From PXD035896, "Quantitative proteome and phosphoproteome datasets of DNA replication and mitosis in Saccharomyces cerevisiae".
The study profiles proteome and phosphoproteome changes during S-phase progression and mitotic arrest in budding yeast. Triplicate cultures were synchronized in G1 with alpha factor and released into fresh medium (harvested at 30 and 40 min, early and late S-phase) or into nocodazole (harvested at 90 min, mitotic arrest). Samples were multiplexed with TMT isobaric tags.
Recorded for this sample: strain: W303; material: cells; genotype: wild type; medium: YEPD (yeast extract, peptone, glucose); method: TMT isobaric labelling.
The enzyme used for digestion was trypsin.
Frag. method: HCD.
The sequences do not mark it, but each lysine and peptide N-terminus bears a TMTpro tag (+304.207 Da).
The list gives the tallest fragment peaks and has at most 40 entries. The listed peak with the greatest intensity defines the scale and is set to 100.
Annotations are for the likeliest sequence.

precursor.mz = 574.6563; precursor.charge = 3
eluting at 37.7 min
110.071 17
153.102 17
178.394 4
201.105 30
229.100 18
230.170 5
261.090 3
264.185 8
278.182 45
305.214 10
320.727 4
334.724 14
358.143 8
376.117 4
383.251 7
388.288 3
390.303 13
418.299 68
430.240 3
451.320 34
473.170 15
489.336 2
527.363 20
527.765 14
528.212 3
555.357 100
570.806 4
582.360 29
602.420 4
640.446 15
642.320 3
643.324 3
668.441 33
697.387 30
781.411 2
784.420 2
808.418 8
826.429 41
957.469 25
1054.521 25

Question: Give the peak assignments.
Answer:
mz,ion
110.07,immonium H
201.11,int PM-CO
229.10,int PM
261.09,int ME
278.18,b2²⁺
305.21,tag ion
334.72,b3²⁺
358.14,int PME
376.12,int MED
383.25,b4²⁺
390.30,a1
418.30,b1
451.32,y1
473.17,int PMED
527.36,a2
527.77,y6²⁺
555.36,b2
570.81,b7²⁺
582.36,y2
640.45,a3
668.44,b3
697.39,y3
808.42,y4-H2O
826.43,y4
957.47,y5
1054.52,y6

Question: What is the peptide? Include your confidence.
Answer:
1) IHLPMEDMK (confidence 99%)